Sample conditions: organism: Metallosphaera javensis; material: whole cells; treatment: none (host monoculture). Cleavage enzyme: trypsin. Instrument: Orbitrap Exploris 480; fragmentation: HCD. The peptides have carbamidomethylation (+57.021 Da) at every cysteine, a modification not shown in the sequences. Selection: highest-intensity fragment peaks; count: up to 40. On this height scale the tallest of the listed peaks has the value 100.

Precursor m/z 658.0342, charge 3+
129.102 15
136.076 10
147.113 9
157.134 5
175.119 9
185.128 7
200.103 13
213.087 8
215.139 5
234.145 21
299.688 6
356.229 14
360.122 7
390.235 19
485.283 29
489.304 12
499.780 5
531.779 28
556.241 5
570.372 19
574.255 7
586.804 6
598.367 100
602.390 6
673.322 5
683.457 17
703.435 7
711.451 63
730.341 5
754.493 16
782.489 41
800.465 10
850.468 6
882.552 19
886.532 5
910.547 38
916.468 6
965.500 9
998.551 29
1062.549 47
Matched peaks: y1-H2O at 129.102, y1 at 147.113, internal AI-CO at 157.134, internal AI at 185.128, internal AQ at 200.103, internal PD at 213.087, internal TL at 215.139, y2 at 234.145, b6^2 at 299.688, b7^2 at 356.229, internal PDM[Oxidation] at 360.122, y4 at 390.235, b5 at 485.283, y5 at 489.304, y10-CH4SO^2 at 499.780, y10^2 at 531.779, a6 at 570.372, internal PDM[Oxidation]TL at 574.255, y11-H2O^2 at 586.804, b6 at 598.367, y6 at 602.390, internal PDM[Oxidation]TLV at 673.322, a7 at 683.457, y7 at 703.435, b7 at 711.451, a8 at 754.493, b8 at 782.489, y8 at 850.468, a9 at 882.552, b9 at 910.547, y9 at 965.500, y10-CH4SO at 998.551, y10 at 1062.549
Proposed peptides:
* RVASAILAQPDM[Oxidation]TLVGVSK: confident
Chemical formula: C85H150N24O27S | Residues the ladder does not order: R1-A5, G16-V17